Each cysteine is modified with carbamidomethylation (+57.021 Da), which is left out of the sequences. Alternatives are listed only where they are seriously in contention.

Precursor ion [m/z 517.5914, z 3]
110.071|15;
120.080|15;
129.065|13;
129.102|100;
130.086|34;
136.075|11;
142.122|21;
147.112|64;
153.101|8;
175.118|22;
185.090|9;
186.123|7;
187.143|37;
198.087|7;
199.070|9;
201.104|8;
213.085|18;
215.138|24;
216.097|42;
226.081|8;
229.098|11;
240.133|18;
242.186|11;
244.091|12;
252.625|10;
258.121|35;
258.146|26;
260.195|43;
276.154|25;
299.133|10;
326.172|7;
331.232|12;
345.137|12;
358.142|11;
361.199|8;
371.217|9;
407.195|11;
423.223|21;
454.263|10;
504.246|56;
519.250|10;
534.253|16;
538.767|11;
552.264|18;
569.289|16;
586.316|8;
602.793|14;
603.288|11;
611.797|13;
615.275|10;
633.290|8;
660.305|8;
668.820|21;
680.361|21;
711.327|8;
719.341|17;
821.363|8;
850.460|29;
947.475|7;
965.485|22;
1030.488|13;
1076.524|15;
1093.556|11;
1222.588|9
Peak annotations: 147.112 is y1, 276.154 is y2, 423.223 is y3, 552.264 is y4, 680.361 is y5, 850.460 is y7, 965.485 is y8, 1093.556 is y9, 1222.588 is y10, 611.797 is y10^2+, 668.820 is y11^2+, 719.341 is y12^2+, 215.138 is b2, 129.102 is y1-H2O, 130.086 is y1-NH3, 258.146 is y2-H2O, 534.253 is y4-H2O, 947.475 is y8-H2O, 1076.524 is y9-NH3, 538.767 is y9-NH3^2+, 602.793 is y10-H2O^2+, 603.288 is y10-NH3^2+, 660.305 is y11-NH3^2+, 187.143 is a2, 198.087 is internal-TN-H2O, 216.097 is internal-TN, 226.081 is internal-NE-H2O, 244.091 is internal-NE, 345.137 is internal-TNE, 120.080 is imm(F)
Rank 1: ITNEQDGIKEFEK (almost certain)
Chemical formula: C67H107N17O25
Calculated mass: 1549.7624 Da
Error: -6.5 ppm
Explained intensity: 58%
Bond coverage: 11 of 12
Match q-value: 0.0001
Probable second peptide in the scan: KLETNPDIKPSNVEPMEK, charge 4, m/z 518.02; its peaks: 242.186 is b2, 407.195 is y3, 504.246 is y4, 586.316 is b5, 633.290 is y5, 1030.488 is y9

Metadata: Enzyme: trypsin. Mass spectrometer: Orbitrap Exploris 480. Fragmentation method: HCD.